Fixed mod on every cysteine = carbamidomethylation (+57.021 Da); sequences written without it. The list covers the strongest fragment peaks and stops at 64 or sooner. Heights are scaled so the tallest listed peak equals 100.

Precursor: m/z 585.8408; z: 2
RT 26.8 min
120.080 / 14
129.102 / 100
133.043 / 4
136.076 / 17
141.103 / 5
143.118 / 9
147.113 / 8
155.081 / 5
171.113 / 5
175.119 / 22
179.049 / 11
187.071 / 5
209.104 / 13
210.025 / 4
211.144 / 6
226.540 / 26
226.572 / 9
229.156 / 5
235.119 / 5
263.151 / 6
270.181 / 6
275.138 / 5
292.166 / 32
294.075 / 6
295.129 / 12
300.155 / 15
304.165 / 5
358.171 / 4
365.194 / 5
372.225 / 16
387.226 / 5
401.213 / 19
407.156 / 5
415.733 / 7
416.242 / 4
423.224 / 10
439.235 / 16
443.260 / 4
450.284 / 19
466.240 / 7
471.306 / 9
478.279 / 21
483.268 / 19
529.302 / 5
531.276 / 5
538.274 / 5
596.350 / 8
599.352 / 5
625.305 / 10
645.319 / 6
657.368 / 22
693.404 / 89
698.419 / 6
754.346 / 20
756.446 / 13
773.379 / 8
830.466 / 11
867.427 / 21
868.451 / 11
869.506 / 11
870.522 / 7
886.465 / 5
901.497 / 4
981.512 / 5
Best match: IGVAHPLPPNR (prob. 0.99)
PTMs: none | Theoretical neutral mass: 1169.6669 Da | Cleavages seen: 8 of 10 | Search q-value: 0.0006 | Neutral mass: 1169.667 Da | Order taken from the database: P8-N10
Fragment ions: a2 at 143.118 | b2 at 171.113 | y1 at 175.119 | b3 at 270.181 | internal GVAH at 365.194 | y7++ at 415.733 | a5 at 450.284 | y4-NH3 at 466.240 | b5 at 478.279 | y4 at 483.268 | y10++ at 529.302 | y5 at 596.350 | y6 at 693.404 | y7 at 830.466 | y8 at 901.497

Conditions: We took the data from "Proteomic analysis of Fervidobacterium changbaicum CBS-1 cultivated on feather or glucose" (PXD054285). Species: Fervidobacterium changbaicum. Sample conditions: strain: CBS-1; genome: CP026721. The proteins had been digested by trypsin. Which instrument? Orbitrap Exploris 480.